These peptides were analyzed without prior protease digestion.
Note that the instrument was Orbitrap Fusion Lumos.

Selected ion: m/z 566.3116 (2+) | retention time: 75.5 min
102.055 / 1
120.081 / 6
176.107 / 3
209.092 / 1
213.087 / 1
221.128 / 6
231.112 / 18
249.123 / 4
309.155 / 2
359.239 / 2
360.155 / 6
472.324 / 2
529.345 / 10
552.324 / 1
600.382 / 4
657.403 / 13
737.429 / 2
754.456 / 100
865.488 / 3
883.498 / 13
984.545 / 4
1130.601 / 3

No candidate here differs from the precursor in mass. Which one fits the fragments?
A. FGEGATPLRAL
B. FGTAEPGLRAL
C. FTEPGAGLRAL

Best fit: C
The counts of b and y ions that match are 3 for A, 4 for B and 9 for C.

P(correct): 99%
Fragment ions: {"Imm-E": 102.055, "Imm-F": 120.081, "a2": 221.128, "b2-H2O": 231.112, "b2": 249.123, "y3": 359.239, "b3-H2O": 360.155, "y4": 472.324, "y5": 529.345, "internal PGAGLR": 552.324, "y6": 600.382, "y7": 657.403, "y8-NH3": 737.429, "y8": 754.456, "y9-H2O": 865.488, "y9": 883.498, "y10": 984.545}